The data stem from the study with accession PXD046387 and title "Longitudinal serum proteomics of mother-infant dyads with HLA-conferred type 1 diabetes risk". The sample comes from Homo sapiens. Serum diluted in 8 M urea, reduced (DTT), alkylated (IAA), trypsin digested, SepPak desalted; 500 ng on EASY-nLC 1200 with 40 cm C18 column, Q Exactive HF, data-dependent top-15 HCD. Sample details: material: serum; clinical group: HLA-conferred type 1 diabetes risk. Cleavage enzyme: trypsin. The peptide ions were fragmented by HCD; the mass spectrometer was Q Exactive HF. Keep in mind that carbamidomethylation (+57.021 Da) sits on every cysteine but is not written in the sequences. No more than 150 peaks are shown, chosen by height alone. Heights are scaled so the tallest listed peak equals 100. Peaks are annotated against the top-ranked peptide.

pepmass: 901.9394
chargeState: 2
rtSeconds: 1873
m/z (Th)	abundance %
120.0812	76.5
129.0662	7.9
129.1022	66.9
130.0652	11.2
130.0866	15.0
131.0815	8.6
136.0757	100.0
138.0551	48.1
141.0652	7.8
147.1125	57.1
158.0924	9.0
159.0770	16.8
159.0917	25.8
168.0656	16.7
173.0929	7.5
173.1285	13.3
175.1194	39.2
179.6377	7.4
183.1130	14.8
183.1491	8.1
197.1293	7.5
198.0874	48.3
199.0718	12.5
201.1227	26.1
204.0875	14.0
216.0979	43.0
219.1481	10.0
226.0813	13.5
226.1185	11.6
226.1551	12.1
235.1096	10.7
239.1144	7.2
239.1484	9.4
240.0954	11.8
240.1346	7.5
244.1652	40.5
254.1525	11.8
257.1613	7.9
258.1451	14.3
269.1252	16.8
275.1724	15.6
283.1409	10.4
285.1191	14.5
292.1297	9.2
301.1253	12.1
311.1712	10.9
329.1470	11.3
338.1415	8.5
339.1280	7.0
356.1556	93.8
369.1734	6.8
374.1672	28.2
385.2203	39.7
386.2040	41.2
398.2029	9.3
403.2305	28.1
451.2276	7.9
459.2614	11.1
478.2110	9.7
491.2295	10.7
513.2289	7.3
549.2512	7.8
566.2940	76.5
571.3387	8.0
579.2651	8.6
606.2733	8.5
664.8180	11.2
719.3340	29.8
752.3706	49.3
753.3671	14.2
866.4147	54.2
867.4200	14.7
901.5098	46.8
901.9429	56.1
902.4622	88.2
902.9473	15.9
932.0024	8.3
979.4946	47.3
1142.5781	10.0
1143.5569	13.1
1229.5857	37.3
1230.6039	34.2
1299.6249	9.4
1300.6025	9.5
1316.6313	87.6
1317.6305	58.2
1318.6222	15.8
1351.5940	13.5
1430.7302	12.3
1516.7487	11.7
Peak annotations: 147.1125 y1+ +K; 275.1724 y2+ +Q; 403.2305 y3+ +Q; 566.2940 y4+ +Y; 752.3706 y5+ +W; 866.4147 y6+ +N; 979.4946 y7+ +L; 1142.5781 y8+ +Y; 1229.5857 y9+ +S; 1316.6313 y10+ +S; 1516.7487 y12+ +SI; 159.0770 b2+ +AS; 374.1672 b4+ +QS; 129.1022 y1-H2O+; 130.0866 y1-NH3+; 257.1613 y2-H2O+; 258.1451 y2-NH3+; 385.2203 y3-H2O+; 386.2040 y3-NH3+; 141.0652 b2-H2O+; 269.1252 b3-H2O+; 356.1556 b4-H2O+; 131.0815 a2+; 901.9429 parent++; 173.1285 internal SI-CO; 183.1130 internal SI-H2O; 198.0874 internal SQ-H2O; 201.1227 internal SI; 216.0979 internal SQ; 292.1297 internal YQ; 478.2110 internal WYQ; 136.0757 imm(Y); 159.0917 imm(W); 753.3671 y5+ 13C; 867.4200 y6+ 13C; 1317.6305 y10+ 13C
Proposed peptide: ASQSISSYLNWYQQK 99%
Mods: none
Calculated mass: 1801.8635 Da
Bond coverage: 13 of 14
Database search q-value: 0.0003
Protein: Immunoglobulin kappa variable 1-39 (IGKV1-39, P01597)
Protein positions: 47-61
Observed mass: 1801.864 Da
Order not shown by the fragments: A1-S2